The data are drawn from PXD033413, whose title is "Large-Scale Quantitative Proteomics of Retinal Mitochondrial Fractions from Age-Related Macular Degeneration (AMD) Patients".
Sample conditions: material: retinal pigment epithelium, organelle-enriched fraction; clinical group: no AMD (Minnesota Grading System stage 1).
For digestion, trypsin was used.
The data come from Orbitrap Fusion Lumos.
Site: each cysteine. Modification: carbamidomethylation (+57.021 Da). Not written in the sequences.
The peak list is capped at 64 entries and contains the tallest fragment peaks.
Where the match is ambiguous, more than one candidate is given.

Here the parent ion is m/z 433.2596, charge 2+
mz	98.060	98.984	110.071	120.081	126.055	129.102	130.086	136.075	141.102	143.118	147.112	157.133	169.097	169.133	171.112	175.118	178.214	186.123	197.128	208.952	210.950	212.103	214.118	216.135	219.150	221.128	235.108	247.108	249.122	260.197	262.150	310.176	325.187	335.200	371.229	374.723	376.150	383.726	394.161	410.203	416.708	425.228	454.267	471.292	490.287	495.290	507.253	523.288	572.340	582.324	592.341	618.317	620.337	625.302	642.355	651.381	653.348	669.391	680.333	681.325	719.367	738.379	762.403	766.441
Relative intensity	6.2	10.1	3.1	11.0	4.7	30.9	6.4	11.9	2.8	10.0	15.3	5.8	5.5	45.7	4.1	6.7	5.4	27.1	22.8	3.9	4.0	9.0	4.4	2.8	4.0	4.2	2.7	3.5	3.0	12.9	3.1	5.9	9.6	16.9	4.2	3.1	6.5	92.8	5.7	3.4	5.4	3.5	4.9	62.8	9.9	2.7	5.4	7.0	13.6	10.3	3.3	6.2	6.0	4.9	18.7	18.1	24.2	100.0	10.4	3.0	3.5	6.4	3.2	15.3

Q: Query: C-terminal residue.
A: K, that is, lysine.

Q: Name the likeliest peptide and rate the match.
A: VPPTPNLK
Estimated confidence: 99%

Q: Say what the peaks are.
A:
129.102,y1-H2O
130.086,y1-NH3
147.112,y1
169.133,a2
197.128,b2
212.103,int PN
260.197,y2
325.187,int PNL
335.200,y6++
374.723,y7-H2O++
383.726,y7++
410.203,int PTPN
454.267,y4-NH3
471.292,y4
507.253,int PPTPN
523.288,int PTPNL
572.340,y5
620.337,int PPTPNL
651.381,y6-H2O
669.391,y6
766.441,y7

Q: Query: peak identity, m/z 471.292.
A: The ion at m/z 471.292 is y4, corresponding to the last 4 residues (PNLK), charge 1+.

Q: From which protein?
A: Protein crumbs homolog 3 (CRB3, Q9BUF7), residues 105 to 112.

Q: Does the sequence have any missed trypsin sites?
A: No missed cleavages.